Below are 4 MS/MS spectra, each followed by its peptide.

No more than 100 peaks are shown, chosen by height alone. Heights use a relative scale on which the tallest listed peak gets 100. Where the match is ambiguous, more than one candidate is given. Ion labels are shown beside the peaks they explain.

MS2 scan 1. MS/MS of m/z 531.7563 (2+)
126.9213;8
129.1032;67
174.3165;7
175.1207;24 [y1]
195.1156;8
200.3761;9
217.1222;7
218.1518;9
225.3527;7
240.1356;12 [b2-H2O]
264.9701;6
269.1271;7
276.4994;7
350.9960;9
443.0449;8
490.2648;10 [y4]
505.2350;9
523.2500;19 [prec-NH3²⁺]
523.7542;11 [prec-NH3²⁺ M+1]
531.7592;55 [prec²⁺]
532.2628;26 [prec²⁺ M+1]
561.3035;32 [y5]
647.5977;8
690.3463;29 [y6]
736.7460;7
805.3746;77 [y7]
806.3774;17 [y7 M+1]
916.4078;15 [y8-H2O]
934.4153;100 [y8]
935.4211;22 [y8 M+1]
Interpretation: KEDEASVER
Confidence in the match: very high, 99%
Lower-ranked matches: nothing close

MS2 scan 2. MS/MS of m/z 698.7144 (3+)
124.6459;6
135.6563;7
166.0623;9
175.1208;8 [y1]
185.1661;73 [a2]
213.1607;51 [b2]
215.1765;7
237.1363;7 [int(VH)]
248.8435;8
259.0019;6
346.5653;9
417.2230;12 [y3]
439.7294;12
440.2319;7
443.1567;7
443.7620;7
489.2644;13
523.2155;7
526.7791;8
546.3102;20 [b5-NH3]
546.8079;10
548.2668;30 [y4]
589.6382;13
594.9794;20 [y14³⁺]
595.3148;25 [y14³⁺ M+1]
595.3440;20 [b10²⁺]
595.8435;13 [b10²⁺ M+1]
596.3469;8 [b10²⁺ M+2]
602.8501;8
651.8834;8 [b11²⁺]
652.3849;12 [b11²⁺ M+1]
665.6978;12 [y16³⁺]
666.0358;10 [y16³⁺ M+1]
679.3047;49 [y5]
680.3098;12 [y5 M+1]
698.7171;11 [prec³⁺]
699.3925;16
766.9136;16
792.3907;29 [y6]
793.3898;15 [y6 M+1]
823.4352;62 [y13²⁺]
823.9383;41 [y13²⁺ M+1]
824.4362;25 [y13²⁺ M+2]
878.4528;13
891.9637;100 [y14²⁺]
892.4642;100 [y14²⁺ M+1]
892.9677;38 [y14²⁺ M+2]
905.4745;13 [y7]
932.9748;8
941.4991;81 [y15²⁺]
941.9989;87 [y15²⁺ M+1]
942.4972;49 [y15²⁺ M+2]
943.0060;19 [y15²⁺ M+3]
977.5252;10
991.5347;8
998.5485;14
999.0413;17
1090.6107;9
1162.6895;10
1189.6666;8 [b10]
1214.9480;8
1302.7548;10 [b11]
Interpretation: VLVHNVRELEILMMQNR
Confidence in the match: very high, 99%
Lower-ranked matches: nothing close

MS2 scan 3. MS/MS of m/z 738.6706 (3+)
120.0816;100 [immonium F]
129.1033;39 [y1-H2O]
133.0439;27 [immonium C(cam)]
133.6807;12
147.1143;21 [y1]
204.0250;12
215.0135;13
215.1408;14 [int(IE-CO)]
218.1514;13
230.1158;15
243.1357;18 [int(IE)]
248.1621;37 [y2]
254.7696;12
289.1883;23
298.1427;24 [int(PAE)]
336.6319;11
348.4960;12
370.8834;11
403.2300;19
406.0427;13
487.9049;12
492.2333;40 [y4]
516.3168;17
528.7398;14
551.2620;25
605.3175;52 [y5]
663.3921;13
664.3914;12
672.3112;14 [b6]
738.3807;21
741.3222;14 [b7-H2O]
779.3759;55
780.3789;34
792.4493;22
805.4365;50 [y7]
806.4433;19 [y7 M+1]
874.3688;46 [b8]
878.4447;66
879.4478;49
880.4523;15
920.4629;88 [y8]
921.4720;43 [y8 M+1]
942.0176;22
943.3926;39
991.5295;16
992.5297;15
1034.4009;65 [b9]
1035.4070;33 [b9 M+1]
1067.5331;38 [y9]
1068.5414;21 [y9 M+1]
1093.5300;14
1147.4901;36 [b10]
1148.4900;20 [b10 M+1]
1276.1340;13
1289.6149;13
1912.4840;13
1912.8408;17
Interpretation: KPAEMDSDC(cam)LFDSLIEDTK
Confidence in the match: very high, 99%
Lower-ranked matches: nothing close

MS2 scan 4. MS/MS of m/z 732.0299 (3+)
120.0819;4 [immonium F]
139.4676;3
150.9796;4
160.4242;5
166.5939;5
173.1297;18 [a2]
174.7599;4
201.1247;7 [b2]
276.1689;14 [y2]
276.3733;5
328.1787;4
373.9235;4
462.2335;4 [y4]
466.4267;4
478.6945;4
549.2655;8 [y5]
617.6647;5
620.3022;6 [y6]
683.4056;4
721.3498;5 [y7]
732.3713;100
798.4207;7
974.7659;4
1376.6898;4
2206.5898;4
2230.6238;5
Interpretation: TVLDNLLFNNSNQTASADTR
Confidence in the match: high, 90%
Lower-ranked matches: nothing close

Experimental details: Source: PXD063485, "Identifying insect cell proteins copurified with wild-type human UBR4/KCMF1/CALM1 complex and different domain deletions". Material from Trichoplusia ni was analysed. Sample details: strain: High Five cells; material: purified recombinant human UBR4/KCMF1/CALM1 complex with copurified insect proteins; extract: HisTrap affinity and size-exclusion purification. The proteins were cleaved with trypsin. Fragmentation was carried out by HCD, with Orbitrap Exploris 480 as the instrument.